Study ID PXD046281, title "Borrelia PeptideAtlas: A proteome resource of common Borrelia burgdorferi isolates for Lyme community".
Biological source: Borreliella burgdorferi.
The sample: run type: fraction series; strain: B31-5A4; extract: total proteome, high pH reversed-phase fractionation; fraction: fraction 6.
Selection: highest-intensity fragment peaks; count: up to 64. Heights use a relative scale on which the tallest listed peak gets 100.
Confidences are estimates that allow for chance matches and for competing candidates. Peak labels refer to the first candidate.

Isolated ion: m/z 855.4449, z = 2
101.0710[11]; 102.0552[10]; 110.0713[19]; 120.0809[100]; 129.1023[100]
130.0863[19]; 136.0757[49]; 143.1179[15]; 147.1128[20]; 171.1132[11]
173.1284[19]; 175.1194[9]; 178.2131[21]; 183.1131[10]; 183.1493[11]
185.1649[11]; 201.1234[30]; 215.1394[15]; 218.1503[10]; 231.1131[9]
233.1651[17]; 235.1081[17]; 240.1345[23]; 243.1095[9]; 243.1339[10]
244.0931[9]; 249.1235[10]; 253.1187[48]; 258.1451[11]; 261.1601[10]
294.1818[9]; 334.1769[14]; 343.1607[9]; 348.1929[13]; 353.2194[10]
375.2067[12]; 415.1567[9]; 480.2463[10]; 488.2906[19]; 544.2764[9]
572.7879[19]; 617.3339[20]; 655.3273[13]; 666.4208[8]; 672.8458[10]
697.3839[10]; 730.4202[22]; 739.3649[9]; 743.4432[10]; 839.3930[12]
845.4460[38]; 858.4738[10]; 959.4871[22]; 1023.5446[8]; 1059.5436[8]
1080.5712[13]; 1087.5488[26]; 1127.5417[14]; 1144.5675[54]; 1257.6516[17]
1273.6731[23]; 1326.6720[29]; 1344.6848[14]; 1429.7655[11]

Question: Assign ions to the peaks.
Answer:
y2 +FS: 253.1187
b3 +KM[Oxidation]V: 375.2067
b4 +I: 488.2906
b5 +E: 617.3339
b6 +L: 730.4202
b7 +D: 845.4460
b8 +N: 959.4871
b8^2: 480.2463
b9 +Q: 1087.5488
b9^2: 544.2764
b10 +G: 1144.5675
b10^2: 572.7879
b11 +I: 1257.6516
b12 +S: 1344.6848
b12^2: 672.8458
y2-H2O: 235.1081
y3-H2O: 348.1929
b6-CH4SO: 666.4208
b9-CH4SO: 1023.5446
b10-CH4SO: 1080.5712
b10-NH3: 1127.5417
b12-H2O: 1326.6720
a9: 1059.5436
int GI-CO: 143.1179
int GI: 171.1132
int IS-CO: 173.1284
int IS-H2O: 183.1131
int IS: 201.1234
int IE-CO: 215.1394
int IF-CO: 233.1651
int GIS-H2O: 240.1345
int NQ: 243.1095
int IE: 243.1339
int GIS: 258.1451
int IF: 261.1601
int LDN: 343.1607
int DNQG: 415.1567
immonium Q: 101.0710
immonium E: 102.0552
immonium F: 120.0809

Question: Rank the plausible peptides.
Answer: KM[Oxidation]VIELDNQGISIFS (confident)